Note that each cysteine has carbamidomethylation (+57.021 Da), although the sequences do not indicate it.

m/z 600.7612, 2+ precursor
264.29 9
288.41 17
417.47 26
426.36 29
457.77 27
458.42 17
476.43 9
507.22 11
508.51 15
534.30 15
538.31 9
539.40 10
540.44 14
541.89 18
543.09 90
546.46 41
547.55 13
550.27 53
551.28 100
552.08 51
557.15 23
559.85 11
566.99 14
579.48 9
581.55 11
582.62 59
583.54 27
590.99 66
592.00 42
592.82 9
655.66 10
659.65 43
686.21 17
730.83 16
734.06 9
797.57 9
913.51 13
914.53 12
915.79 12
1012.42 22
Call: STS[Phospho]DALEELR
Certainty: 0.95
Not ruled out: -
Modifications: phosphorylation on S3; Elemental formula: C45H78N13O23P; Calculated mass: 1199.5071 Da; Error: +0.6 ppm; Intensity explained: 30%; Bond coverage: 6 of 9; Protein: Autophagy-related protein 13a (ATG13A, Q9SCK0); Residues: 571-580; Species: Arabidopsis thaliana; Neutral mass: 1199.508 Da; Residues whose order the peaks leave open: S1-T2, S3-D4, L9-R10
Labelled peaks:
- y2, 288.41
- y3, 417.47
- y9-H3PO4^2, 508.51
- y4, 546.46
- y4 M+1, 547.55
- prec-H3PO4^2, 551.28
- y5, 659.65
- y6, 730.83
- b8, 913.51
- y8, 1012.42

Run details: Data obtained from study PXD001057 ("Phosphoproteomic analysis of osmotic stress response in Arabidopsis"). Organism of origin: Arabidopsis thaliana. Sample details: strain: Columbia-0; genotype: wild type; time: 10 d growth, 5 min treatment; medium: modified Murashige and Skoog liquid medium with 1% sucrose; extract: soluble fraction, phosphopeptides enriched by TiO2; fraction: SCX fraction 4. The instrument in this experiment was LTQ Orbitrap. Expect fragment mass errors of up to 0.5 m/z.